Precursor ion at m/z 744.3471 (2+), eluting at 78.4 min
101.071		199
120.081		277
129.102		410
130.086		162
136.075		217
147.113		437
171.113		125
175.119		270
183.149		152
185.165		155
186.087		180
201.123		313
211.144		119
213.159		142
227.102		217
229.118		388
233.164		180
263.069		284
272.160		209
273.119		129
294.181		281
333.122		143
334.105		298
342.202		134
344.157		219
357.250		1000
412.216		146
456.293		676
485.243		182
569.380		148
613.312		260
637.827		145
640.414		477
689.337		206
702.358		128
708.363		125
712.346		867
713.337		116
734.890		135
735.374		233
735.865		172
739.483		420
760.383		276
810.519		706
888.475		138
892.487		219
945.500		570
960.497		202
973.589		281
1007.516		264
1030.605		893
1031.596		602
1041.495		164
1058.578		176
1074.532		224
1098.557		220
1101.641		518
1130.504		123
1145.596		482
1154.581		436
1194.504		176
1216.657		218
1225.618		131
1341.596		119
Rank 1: M(+15.99)DAFDAIREEFK (99%)
Modifications: oxidation on M1; Molecular formula: C65H98N16O22S; Precursor mass error: +2.3 ppm; Bond coverage: 7 of 11; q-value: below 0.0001; Source protein: Polyribonucleotide nucleotidyltransferase (pnp, A0A6N2RIY3); Position in protein: 271-282; Measured neutral mass: 1486.680 Da
Labelled peaks: 120.081 (immonium F); 129.102 (y1-H2O); 130.086 (y1-NH3); 147.113 (y1); 263.069 (b2); 294.181 (y2); 334.105 (b3); 613.312 (y10^2); 708.363 (y5); 712.346 (precursor-CH4SO^2); 892.487 (y7); 1007.516 (y8); 1130.504 (b10-CH4SO); 1154.581 (y9); 1194.504 (b10); 1225.618 (y10)
Probable co-eluting peptide: IGSQAGYAVAIPLAR, 2+, precursor 743.92. Ions: 171.113 (b2); 175.119 (y1); 456.293 (y4); 640.414 (y6); 739.483 (y7); 810.519 (y8); 1030.605 (y10); 1101.641 (y11)

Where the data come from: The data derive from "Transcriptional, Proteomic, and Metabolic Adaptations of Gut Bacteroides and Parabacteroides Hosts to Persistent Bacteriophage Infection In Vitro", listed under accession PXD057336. The protein sample was treated with trypsin for digestion. For these measurements the instrument was Orbitrap Exploris 480 and fragmentation was done by HCD.